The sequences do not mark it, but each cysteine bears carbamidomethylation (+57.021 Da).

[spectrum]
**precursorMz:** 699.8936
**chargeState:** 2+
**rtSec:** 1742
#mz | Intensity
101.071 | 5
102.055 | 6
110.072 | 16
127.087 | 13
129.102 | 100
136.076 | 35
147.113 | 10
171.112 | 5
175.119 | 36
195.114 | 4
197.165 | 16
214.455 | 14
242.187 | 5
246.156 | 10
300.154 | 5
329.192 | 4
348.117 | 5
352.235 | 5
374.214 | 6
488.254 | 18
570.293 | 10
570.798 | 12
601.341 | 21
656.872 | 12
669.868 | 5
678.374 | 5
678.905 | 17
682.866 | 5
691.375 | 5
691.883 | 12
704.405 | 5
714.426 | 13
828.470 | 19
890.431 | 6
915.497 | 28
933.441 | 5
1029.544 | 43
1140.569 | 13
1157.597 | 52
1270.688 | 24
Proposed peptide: KIQNSNLLNQAR, almost certain, 99%
Modifications: none
Molecular formula: C58H103N21O19
Calculated mass: 1397.7739 Da
Mass error: -0.9 ppm
Matched intensity: 52%
From protein: V-type proton ATPase subunit E (DPMN_054015, A0A9D4HSQ5)
Residues: 69-80
Observed mass: 1397.773 Da
Ion assignments: Q immonium 101.071, y1+ 175.119, b2+ 242.187, y2+ 246.156, b3-H2O+ 352.235, y3+ 374.214, y4+ 488.254, y10-H2O++ 570.293, y10-NH3++ 570.798, y5+ 601.341, precursor-NH3++ 691.375, y6+ 714.426, y7+ 828.470, y8+ 915.497, y9+ 1029.544, y10-NH3+ 1140.569, y10+ 1157.597, y11+ 1270.688

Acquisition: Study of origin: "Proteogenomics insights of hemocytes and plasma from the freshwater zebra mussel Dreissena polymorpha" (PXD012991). Sample origin: Dreissena polymorpha. The digestion used trypsin. Instrument for these spectra: Q Exactive.